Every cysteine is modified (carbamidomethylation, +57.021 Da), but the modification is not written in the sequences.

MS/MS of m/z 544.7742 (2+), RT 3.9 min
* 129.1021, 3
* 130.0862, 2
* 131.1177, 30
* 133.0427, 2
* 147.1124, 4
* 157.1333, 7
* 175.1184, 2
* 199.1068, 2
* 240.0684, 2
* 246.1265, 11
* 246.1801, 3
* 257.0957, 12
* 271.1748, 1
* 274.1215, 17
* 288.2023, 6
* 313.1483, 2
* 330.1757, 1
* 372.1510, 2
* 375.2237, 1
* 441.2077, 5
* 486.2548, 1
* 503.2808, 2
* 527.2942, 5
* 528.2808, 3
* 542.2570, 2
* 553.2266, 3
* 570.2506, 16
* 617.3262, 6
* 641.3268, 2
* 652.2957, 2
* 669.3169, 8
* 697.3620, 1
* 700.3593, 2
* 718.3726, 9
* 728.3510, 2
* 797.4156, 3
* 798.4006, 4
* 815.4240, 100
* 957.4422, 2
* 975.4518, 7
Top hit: LCPTNQEVK
Reliability: confident
Runners-up: none in contention
Elemental formula: C45H77N13O16S | Theoretical neutral mass: 1087.5332 Da | Precursor error: +0.6 ppm | Explained intensity: 72% | Precursor neutral mass: 1087.534 Da
Marked peaks: [(815.4240, "y(7)"), (274.1215, "b(2)"), (570.2506, "internal-PTNQE"), (246.1265, "a(2)"), (718.3726, "y(6)"), (669.3169, "internal-PTNQEV"), (975.4518, "y(8)"), (617.3262, "y(5)"), (441.2077, "internal-PTNQ"), (798.4006, "y(7)-NH3"), (147.1124, "y(1)"), (129.1021, "y(1)-H2O"), (797.4156, "y(7)-H2O"), (246.1801, "y(2)"), (957.4422, "y(8)-H2O"), (133.0427, "imm C(cam)"), (503.2808, "y(4)"), (130.0862, "y(1)-NH3"), (372.1510, "internal-NQE"), (199.1068, "internal-PT"), (700.3593, "y(6)-H2O"), (313.1483, "internal-PTN"), (375.2237, "y(3)"), (486.2548, "y(4)-NH3")]

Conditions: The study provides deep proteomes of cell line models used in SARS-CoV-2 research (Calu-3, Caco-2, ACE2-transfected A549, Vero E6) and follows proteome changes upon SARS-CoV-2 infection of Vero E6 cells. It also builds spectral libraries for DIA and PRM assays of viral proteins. Proteolysis was carried out with trypsin. Mass spectrometer: Orbitrap Fusion Lumos.